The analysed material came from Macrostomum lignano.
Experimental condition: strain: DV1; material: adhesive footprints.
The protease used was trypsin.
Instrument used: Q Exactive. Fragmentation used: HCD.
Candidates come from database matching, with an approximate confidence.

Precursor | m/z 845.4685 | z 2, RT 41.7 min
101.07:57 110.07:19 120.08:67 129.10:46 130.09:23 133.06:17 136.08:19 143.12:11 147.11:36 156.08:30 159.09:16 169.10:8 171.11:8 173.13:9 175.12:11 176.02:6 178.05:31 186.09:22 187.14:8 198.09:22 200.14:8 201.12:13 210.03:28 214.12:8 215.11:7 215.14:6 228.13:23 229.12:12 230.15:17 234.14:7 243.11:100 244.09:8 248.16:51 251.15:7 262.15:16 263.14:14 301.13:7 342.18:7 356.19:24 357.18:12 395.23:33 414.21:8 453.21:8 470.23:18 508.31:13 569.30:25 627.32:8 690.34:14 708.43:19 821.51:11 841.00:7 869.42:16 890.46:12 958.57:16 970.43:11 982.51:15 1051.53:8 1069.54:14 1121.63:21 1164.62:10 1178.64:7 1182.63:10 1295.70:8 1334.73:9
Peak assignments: y1 +K (147.11), y2 +T (248.16), y3 +F (395.23), y4 +I (508.31), y6 +SI (708.43), y7 +I (821.51), y8 +H (958.57), y9 +Y (1121.63), y11 +NV (1334.73), b2 +[Carbamidomethyl]-AN (243.11), b3 +L (356.19), b4 +N (470.23), b5 +V (569.30), b7 +YH (869.42), b8 +I (982.51), b9 +S (1069.54), b10 +I (1182.63), b11 +I (1295.70), y1-H2O (129.10), y1-NH3 (130.09), y2-H2O (230.15), b4-NH3 (453.21), b9-H2O (1051.53), b10-H2O (1164.62), a1 (101.07), a2 (215.11), internal IS-CO (173.13), internal NL-CO (200.14), internal IS (201.12), internal NV (214.12), internal NL (228.13), internal HI (251.15), internal VY (263.14), internal YH (301.13), internal NLN (342.18), internal YHI (414.21), imm. H (110.07), imm. F (120.08), imm. Y (136.08)
Proposed peptide: [Carbamidomethyl]-ANLNVYHISIIFTK, moderate, 70%